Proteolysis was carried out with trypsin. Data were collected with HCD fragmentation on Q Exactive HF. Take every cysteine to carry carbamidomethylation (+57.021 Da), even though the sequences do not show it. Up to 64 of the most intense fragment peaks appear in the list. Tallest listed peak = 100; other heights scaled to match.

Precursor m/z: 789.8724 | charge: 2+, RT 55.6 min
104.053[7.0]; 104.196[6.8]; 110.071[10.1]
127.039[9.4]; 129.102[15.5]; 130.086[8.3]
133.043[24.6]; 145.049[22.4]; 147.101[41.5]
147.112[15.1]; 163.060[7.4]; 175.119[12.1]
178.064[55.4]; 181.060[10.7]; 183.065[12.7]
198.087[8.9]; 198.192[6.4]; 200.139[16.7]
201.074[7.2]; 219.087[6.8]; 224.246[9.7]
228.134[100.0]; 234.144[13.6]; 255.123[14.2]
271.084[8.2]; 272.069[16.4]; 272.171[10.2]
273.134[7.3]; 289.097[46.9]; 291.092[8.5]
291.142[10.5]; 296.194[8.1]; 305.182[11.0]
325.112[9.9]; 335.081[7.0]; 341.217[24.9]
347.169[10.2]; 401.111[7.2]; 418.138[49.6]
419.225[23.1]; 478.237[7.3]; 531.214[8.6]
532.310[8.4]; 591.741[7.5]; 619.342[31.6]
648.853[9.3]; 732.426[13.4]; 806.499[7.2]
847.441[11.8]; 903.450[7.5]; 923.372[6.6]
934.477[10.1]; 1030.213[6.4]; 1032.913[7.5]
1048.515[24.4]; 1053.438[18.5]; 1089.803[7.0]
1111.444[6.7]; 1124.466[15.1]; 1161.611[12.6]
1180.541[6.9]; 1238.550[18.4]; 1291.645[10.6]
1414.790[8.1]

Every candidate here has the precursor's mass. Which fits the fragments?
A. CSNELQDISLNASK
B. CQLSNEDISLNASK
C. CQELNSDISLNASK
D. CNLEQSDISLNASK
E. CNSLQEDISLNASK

C, which is CQELNSDISLNASK. The number of matched b and y ions is 8 for A, 9 for B, 14 for C, 9 for D and 8 for E.

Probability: 0.90
Peak annotations: y1-H2O = 129.102 | y1-NH3 = 130.086 | a1 = 133.043 | y1 = 147.112 | y2 = 234.144 | b2-H2O = 271.084 | b2-NH3 = 272.069 | b2 = 289.097 | y3 = 305.182 | b3-NH3 = 401.111 | b3 = 418.138 | y4 = 419.225 | b4 = 531.214 | y5 = 532.310 | y6 = 619.342 | y7 = 732.426 | y8 = 847.441 | y9 = 934.477 | y10 = 1048.515 | y11 = 1161.611